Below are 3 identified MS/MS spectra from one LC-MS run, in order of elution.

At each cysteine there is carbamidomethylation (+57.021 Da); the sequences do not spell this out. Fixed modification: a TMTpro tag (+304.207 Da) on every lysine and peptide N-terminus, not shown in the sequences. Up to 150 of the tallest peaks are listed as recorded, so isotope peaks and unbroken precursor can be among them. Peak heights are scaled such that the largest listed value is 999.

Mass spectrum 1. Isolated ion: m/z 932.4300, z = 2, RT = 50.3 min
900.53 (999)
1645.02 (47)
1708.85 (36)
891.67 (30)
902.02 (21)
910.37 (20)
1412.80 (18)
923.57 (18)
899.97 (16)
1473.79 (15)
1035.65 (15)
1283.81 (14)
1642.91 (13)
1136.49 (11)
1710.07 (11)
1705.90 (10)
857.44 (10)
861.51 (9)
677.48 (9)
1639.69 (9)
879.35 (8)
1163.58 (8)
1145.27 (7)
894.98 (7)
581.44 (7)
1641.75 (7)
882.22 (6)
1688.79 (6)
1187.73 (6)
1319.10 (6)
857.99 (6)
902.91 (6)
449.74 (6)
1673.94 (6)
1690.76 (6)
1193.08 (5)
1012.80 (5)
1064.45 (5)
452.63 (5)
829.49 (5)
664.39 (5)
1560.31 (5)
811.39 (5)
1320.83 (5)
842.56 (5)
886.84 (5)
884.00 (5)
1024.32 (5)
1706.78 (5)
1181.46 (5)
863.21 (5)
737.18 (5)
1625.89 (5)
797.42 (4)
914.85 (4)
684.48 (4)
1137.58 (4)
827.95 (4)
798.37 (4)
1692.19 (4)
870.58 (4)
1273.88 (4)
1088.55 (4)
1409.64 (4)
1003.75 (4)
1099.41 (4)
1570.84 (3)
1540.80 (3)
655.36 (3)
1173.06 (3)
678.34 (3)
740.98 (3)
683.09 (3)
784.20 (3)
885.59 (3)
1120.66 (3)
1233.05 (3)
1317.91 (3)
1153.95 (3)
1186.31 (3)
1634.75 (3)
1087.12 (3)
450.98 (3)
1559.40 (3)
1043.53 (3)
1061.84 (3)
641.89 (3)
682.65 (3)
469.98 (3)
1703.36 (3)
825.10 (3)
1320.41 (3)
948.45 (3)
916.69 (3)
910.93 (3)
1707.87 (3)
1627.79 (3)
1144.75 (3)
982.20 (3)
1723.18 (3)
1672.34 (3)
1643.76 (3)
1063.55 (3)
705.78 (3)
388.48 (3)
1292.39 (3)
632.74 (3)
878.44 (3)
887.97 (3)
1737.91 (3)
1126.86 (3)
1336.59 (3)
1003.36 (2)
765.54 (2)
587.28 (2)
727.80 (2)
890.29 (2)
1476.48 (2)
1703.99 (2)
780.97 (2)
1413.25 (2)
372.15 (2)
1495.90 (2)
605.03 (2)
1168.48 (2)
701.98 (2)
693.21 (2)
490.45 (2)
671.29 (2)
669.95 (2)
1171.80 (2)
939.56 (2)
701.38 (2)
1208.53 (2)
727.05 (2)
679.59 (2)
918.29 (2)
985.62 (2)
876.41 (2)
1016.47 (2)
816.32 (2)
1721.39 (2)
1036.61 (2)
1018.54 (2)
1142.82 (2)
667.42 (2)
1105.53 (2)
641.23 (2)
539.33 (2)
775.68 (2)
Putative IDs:
#1 M[Oxidation]EFTSSCPNVSER (prob. 0.90)
What each peak is: no assignments

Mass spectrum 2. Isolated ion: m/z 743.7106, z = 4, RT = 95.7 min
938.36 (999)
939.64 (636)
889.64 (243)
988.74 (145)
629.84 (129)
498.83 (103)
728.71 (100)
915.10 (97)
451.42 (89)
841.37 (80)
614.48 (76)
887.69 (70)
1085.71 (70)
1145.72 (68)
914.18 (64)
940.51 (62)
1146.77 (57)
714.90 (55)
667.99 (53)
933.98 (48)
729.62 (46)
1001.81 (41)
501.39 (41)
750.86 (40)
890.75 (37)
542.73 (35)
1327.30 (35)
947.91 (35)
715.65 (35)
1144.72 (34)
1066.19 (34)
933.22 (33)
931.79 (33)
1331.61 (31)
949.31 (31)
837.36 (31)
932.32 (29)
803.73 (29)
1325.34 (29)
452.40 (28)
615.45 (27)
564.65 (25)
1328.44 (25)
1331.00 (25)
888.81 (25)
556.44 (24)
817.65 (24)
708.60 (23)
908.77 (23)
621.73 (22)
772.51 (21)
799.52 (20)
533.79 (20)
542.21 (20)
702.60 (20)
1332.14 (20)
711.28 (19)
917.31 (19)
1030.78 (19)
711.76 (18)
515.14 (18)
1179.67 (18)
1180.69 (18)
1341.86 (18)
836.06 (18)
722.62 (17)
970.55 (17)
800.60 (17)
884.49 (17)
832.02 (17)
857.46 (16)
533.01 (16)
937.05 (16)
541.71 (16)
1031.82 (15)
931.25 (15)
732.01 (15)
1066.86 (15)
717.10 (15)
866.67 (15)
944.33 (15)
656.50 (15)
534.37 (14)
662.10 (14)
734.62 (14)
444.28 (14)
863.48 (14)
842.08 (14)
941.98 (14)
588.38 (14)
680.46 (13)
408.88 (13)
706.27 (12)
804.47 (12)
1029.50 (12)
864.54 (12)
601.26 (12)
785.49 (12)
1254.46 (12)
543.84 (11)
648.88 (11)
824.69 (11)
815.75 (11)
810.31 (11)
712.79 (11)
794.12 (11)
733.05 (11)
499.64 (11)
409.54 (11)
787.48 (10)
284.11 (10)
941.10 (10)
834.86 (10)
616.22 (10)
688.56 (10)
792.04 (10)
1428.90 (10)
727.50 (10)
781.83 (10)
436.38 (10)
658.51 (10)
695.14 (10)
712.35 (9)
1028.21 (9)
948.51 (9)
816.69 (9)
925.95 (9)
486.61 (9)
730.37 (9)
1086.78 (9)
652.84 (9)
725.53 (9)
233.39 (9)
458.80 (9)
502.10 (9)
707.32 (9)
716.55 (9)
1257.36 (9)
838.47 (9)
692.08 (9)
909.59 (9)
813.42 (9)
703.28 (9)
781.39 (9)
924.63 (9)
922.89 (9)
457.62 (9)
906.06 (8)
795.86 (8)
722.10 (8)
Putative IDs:
#1 PVINIEDLTEKDKLK (prob. 0.99)
What each peak is: y(1) 451.42; y(1) M+1 452.40; y(3)(2+) 498.83; b(2) 501.39; y(4)(2+) 556.44; b(3) 614.48; b(3) M+1 615.45; y(8)(3+) 629.84; b(10)(2+) 714.90; b(4) 728.71; b(4) M+1 729.62; b(14)(3+) 841.37; y(7)(2+) 887.69; b(12)(2+) 988.74; y(9)(2+) 1001.81; y(10)(2+) 1066.19; b(7) 1085.71; b(7) M+1 1086.78

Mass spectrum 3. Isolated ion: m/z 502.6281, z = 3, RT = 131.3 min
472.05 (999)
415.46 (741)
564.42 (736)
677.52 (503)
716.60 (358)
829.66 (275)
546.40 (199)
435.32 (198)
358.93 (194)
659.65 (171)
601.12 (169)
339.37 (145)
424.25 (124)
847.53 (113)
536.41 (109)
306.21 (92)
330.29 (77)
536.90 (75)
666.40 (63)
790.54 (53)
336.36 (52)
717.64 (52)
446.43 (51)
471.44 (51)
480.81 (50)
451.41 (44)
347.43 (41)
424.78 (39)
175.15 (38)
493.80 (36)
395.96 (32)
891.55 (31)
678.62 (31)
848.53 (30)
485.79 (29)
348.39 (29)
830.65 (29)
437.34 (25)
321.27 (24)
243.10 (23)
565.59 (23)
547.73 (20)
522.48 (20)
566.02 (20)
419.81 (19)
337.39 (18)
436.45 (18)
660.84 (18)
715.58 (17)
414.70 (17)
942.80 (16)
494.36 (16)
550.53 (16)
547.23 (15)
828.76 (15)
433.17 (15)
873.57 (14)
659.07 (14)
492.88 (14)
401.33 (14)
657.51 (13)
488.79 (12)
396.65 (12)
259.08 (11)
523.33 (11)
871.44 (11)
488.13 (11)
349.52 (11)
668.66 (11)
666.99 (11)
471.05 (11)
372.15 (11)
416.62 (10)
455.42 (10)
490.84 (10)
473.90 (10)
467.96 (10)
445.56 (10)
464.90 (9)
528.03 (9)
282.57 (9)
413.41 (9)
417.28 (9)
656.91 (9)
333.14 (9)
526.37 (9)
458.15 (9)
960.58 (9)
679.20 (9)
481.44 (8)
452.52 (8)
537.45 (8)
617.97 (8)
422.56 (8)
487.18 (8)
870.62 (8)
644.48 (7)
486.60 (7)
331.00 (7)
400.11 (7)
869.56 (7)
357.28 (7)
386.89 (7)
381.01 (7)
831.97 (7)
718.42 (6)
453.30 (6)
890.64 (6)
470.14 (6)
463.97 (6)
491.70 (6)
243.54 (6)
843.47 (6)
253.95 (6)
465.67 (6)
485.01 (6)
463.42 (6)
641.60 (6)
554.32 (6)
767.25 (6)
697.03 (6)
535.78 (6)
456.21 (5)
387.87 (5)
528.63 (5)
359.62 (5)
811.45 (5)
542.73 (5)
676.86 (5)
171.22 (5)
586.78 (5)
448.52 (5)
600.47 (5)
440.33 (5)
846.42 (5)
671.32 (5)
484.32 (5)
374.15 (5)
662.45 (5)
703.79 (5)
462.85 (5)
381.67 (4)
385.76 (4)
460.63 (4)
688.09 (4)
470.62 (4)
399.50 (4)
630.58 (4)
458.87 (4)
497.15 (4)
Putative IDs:
#1 AGLLGLLEEMR (prob. 0.99)
What each peak is: y(1) 175.15; y(2) 306.21; y(5)(2+) 339.37; b(5)(2+) 358.93; y(6)(2+) 395.96; b(6)(2+) 415.46; y(7)(2+) 424.25; y(3) 435.32; y(3) M+1 436.45; b(7)(2+) 472.05; y(8)(2+) 480.81; b(8)(2+) 536.41; b(3) 546.40; b(3) M+1 547.23; y(4) 564.42; y(4) M+1 565.59; b(9)(2+) 601.12; b(4) 659.65; b(4) M+1 660.84; b(10)(2+) 666.40; y(5) 677.52; y(5) M+1 678.62; b(5) 716.60; b(5) M+1 717.64; y(6) 790.54; b(6) 829.66; b(6) M+1 830.65; y(7) 847.53; y(7) M+1 848.53

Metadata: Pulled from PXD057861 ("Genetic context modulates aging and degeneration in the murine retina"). Taxonomy: Mus musculus. The proteins underwent trypsin digestion. Note that the data were acquired on Orbitrap Eclipse with CID fragmentation. Expect fragment mass errors of up to 0.5 m/z.